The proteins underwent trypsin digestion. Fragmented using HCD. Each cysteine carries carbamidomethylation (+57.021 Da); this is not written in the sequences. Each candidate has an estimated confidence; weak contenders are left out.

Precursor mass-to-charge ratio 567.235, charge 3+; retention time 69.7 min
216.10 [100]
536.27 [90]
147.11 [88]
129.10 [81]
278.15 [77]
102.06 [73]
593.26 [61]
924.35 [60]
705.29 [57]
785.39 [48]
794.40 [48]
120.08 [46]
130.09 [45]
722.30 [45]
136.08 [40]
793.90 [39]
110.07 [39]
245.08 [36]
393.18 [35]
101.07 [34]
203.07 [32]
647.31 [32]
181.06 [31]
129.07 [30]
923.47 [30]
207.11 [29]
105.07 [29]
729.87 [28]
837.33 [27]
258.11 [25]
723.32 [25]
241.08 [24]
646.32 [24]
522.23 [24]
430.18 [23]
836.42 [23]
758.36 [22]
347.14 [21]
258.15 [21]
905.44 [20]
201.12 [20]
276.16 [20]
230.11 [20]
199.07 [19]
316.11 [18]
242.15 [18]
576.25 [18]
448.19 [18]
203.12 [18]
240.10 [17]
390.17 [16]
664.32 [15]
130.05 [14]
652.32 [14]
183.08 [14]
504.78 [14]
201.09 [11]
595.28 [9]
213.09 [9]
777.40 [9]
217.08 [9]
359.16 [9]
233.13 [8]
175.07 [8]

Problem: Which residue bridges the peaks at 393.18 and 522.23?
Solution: gap=129.05; residue=glutamate (E); residue mass=129.04

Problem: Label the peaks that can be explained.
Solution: 147.11: y1 +K, 278.15: y2 +M, 393.18: y3 +D, 522.23: y4 +E, 593.26: y5 +A, 722.30: y6 +E, 837.33: y7 +D, 216.10: b2 +SQ, 347.14: b3 +M, 448.19: b4 +T, 576.25: b5 +Q, 705.29: b6 +E, 129.10: y1-H2O, 130.09: y1-NH3, 199.07: b2-NH3, 430.18: b4-H2O, 316.11: int DEA, 359.16: int TQE, 101.07: imm. Q, 102.06: imm. E

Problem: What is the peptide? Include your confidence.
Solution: SQMTQEASDEAEDMK [very high]

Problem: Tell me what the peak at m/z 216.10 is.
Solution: For m/z 216.10, the assignment is b2: the first 2 residues (SQ), charge 1+.

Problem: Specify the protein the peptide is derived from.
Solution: Ankycorbin (RAI14, Q9P0K7), residues 617 to 631.

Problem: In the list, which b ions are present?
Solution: b2, b3, b4, b5 and b6.